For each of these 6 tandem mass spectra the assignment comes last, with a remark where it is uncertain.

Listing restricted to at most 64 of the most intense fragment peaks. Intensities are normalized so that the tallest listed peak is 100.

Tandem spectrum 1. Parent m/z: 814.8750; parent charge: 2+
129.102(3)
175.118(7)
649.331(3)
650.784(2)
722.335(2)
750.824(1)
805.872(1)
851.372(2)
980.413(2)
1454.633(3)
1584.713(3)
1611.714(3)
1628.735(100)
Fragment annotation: y1 +R = 175.118; y5 = 649.331; y12++ = 750.824; b6 = 722.335; b7 +E = 851.372; b8 +E = 980.413; b12 = 1454.633; p-H2O++ = 805.872; p = 1628.735
Suggested sequence: KAEELEEEPFTER + a sodium ion in place of a proton (+21.982 Da) (site open)
Estimated confidence: 40%

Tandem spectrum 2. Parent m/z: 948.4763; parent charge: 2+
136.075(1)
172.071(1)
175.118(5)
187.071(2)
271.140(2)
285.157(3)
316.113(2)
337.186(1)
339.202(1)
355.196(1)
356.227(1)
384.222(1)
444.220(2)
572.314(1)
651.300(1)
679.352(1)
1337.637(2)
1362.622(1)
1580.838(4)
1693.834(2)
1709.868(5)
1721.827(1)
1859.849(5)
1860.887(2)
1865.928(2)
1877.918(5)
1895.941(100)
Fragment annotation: y1 +R = 175.118; y6 = 679.352; y14 = 1580.838; y15 +E = 1709.868; b2 +GE = 187.071; b3 +E = 316.113; b16 = 1721.827; y12-NH3 = 1337.637; a16 = 1693.834; p = 1895.941; imm(Y) = 136.075
Suggested sequence: GEELLSPLNLEQAAYAR + a sodium ion in place of a proton (+21.982 Da) (site open)
Estimated confidence: 40%

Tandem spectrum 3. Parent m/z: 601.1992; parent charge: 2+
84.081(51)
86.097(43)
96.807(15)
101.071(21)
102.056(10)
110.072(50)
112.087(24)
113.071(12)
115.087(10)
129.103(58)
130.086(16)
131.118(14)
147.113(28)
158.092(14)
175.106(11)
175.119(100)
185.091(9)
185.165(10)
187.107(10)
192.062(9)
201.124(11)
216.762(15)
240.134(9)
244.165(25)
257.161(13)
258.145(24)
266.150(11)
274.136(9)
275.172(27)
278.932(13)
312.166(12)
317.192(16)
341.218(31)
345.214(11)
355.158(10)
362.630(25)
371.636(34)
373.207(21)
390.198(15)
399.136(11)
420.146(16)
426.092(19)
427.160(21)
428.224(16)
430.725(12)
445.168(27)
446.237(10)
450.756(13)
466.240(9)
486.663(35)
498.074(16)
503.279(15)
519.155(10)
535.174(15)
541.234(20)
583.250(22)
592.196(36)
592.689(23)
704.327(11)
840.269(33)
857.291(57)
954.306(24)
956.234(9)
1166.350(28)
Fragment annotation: y1 +R = 175.119; y3 +AA = 317.192; y4 +E = 446.237; y6 +EE = 704.327; y7 +D[+37.9469] = 857.291; y8++ +D = 486.663; b4 = 498.074; b8 = 956.234; y1-NH3 = 158.092; y4-H2O = 428.224; y7-NH3 = 840.269; y7-H2O++ = 420.146; y8-H2O = 954.306; y9-H2O++ = 535.174; p-H2O++ = 592.196; p-NH3++ = 592.689; imm(E) = 102.056; imm(R-NH3) = 112.087
Suggested sequence: NDDDEEEAAR + a calcium ion in place of two protons (+37.947 Da) (site open)
Estimated confidence: 90%
Taxon: Rattus norvegicus

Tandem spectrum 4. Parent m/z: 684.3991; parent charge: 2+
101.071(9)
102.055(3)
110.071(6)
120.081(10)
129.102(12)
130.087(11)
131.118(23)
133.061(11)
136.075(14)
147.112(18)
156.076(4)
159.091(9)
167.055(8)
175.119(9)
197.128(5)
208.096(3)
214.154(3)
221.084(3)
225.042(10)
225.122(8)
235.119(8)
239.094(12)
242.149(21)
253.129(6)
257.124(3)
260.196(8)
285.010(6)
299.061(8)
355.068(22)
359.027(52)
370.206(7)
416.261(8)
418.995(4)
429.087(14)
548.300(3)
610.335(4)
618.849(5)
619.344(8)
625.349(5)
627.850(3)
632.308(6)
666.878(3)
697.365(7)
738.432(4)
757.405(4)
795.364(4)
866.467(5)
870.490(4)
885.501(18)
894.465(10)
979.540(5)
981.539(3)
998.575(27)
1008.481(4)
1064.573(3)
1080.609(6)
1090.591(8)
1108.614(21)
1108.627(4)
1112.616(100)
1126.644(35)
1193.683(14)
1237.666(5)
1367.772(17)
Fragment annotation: y1 +K = 147.112; y2 +L = 260.196; y5 +E[+21.9819]LT = 625.349; y6 +I = 738.432; y7 +F = 885.501; y9 +QI = 1126.644; y10++ +Q = 627.850; b2 +LQ = 242.149; b3 +Q = 370.206; b7 = 894.465; y1-H2O = 129.102; y1-NH3 = 130.087; y9-H2O = 1108.627; y10-NH3 = 1237.666; y10-H2O++ = 618.849; y10-NH3++ = 619.344; b2-NH3 = 225.122; b9-H2O = 1090.591; a2 = 214.154; a7 = 866.467; imm(Q) = 101.071; imm(F) = 120.081
Suggested sequence: LQQIFIELTLK with a sodium ion in place of a proton (+21.982 Da) (unlocalised)
Estimated confidence: 45%
Competing matches: LQQLFIELTLK and a sodium ion in place of a proton (+21.982 Da), position not fixed by the fragments (prob. 45%)
The I/L forms fit the peaks equally well.

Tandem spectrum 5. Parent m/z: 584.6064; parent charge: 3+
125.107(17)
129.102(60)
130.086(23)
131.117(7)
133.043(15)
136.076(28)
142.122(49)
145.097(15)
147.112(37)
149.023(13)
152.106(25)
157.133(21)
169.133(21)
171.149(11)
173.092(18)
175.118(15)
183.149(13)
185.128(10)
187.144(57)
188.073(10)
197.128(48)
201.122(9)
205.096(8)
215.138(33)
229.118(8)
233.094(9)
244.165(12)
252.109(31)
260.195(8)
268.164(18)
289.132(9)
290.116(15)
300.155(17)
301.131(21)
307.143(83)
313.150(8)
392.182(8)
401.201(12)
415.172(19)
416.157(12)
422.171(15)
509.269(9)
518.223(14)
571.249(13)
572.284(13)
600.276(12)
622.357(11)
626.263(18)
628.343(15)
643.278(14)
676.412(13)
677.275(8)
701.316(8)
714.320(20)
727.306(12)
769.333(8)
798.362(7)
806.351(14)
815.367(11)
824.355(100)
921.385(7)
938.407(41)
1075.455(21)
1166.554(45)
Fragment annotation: y1 +K = 147.112; y2 +C[+57.0215] = 307.143; y3 +N[+0.9840] = 422.171; y5 +GF = 626.263; y6 +T = 727.306; y7 +P = 824.355; y8 +N = 938.407; y9 +H = 1075.455; y11++ +DY = 677.275; y13++ +AL = 769.333; b2 +LT = 215.138; y1-H2O = 129.102; y1-NH3 = 130.086; y2-H2O = 289.132; y2-NH3 = 290.116; y7-H2O = 806.351; y8-NH3 = 921.385; b2-H2O = 197.128; b3-H2O = 268.164; b11-NH3 = 1166.554; b13-H2O++ = 714.320; a2 = 187.144; internal-TA-CO = 145.097; internal-AL-CO = 157.133; internal-TA = 173.092; internal-AL = 185.128; internal-LD-CO = 201.122; internal-GF = 205.096; internal-LD = 229.118; internal-HN = 252.109; internal-ALD = 300.155; internal-YH = 301.131; internal-NPT = 313.150; internal-LDY = 392.182; internal-TALD = 401.201; internal-YHN = 415.172; internal-DYH = 416.157; internal-PTGFN[+0.9840] = 518.223; imm(C(cam)) = 133.043; imm(Y) = 136.076
Suggested sequence: LTALDYHNPTGFN[+0.9840]C[+57.0215]K
Estimated confidence: 99%

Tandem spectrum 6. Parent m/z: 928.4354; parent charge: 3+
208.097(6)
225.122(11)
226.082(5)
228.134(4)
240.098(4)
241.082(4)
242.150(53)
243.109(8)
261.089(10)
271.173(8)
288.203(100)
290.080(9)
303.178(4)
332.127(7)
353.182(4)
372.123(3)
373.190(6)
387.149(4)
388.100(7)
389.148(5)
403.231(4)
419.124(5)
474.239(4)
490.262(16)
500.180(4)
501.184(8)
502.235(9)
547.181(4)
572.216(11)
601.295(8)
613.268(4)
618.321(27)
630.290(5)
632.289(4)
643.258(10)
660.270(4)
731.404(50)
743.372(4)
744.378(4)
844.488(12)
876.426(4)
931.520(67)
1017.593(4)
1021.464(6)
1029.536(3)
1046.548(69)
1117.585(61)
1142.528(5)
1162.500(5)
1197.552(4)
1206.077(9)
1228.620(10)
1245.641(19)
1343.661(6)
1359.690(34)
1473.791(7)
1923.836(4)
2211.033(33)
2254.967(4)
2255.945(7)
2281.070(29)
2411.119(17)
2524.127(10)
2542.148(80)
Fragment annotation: y2 +IR = 288.203; y3 +D = 403.231; y4 +S = 490.262; y5 +Q = 618.321; y6 +L = 731.404; y7 +L = 844.488; y8 +S = 931.520; y9 +D = 1046.548; y10 +A = 1117.585; y11 +Q = 1245.641; y12 +N = 1359.690; y15++ +E[+21.9819]QL = 876.426; y19 = 2211.033; y21 +EA = 2411.119; y22 +M = 2542.148; b2 +LQ = 242.150; b3 +M = 373.190; b4 +E = 502.235; b6 +AG = 630.290; b7 +L = 743.372; y2-NH3 = 271.173; y5-NH3 = 601.295; y11-NH3 = 1228.620; y21-NH3++ = 1197.552; y22-H2O = 2524.127; b2-NH3 = 225.122; b6-NH3 = 613.268; a4 = 474.239; internal-LN = 228.134; internal-NQ = 243.109; internal-ME = 261.089; internal-C[+57.0215]E = 290.080; internal-MEA = 332.127; internal-QME = 389.148
Suggested sequence: LQMEAGLC[+57.0215]EEQLNQADSLLQSDIR + a sodium ion in place of a proton (+21.982 Da) (site open)
Estimated confidence: 90%
Taxon: Rattus norvegicus

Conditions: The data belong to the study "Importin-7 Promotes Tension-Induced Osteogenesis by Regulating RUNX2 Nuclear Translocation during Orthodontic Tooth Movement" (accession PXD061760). The sample is from Rattus norvegicus. The proteins underwent trypsin digestion. Tandem mass spectra were obtained on Q Exactive. Multiply charged fragments may be listed at their singly charged m/z, since the data were charge-deconvoluted.